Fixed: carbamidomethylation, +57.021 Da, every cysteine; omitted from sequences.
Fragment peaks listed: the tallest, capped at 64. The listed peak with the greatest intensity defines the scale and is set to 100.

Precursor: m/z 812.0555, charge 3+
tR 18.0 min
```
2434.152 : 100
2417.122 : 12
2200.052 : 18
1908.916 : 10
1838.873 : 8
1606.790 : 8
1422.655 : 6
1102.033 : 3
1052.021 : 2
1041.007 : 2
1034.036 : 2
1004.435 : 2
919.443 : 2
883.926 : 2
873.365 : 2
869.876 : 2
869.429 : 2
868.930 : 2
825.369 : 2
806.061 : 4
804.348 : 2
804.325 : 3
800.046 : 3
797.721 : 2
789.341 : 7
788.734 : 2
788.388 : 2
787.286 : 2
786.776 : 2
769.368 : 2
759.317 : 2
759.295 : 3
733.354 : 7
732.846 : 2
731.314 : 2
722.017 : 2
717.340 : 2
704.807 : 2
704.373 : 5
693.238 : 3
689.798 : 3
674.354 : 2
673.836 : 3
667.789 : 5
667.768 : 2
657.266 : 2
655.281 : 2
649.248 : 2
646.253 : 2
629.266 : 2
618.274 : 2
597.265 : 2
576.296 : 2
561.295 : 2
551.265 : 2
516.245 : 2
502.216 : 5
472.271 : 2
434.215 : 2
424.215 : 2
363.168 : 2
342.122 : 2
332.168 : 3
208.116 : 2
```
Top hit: SFTW[Trp->Kynurenin]ATEAEKEHADFYSVALK
P(correct): 0.35
Could also be: none in contention
Neutral mass: 2433.145 Da
Annotated peaks:
* 704.373 = y12(2+)
* 868.930 = y15(2+)
* 919.443 = y16(2+)
* 1908.916 = y17
* 2200.052 = y19
* 597.265 = b5
* 804.348 = b14(2+)
* 1041.007 = y18-H2O(2+)
* 806.061 = prec-H2O(3+)
* 2434.152 = prec
* 869.429 = y15(2+) isotope

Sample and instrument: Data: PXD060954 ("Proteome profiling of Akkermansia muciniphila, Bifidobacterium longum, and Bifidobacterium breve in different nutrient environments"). Biological source: Akkermansia muciniphila ATCC BAA-835. Experimental condition: strain: ATCC BAA-835; treatment: monoculture; medium: BHI base medium; material: cell pellet; time: 24 h. The peptides come from proteins digested with trypsin. Instrument = timsTOF Pro.